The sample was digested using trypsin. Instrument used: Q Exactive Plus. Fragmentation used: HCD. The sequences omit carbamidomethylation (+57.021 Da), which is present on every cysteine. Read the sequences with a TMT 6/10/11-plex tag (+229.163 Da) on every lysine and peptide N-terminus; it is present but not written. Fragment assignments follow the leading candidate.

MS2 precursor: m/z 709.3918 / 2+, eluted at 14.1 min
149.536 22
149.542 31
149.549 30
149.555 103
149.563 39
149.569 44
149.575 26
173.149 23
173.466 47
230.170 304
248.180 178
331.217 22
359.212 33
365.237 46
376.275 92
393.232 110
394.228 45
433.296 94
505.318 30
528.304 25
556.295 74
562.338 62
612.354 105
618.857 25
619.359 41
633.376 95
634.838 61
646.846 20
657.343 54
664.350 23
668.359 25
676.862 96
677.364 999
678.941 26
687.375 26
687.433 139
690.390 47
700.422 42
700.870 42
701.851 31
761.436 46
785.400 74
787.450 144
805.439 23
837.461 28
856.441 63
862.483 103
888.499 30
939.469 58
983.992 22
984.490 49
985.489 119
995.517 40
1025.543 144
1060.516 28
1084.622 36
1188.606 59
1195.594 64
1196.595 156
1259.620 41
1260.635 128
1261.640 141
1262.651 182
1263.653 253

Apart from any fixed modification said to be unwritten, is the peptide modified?
None to report.

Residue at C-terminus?
K = lysine.

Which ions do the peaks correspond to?
y1 +K	376.275
y2 +G	433.296
y3 +E	562.338
y4 +A	633.376
y5 +Q	761.436
y6 +T	862.483
y7 +Y	1025.543
b1 +Y	393.232
b2 +Y	556.295
b3 +T	657.343
b4 +Q	785.400
b5 +A	856.441
b6 +E	985.489
a1	365.237
a2	528.304
precursor-17(2+)	700.870
intact tag	230.170

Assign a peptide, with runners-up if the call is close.
YYTQAEGK, firm

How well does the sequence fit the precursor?
Calculation gives m/z 709.3900, hence an error of +2.5 ppm.

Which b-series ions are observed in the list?
b1, b2, b3, b4, b5 and b6.

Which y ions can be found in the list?
y1, y2, y3, y4, y5, y6 and y7.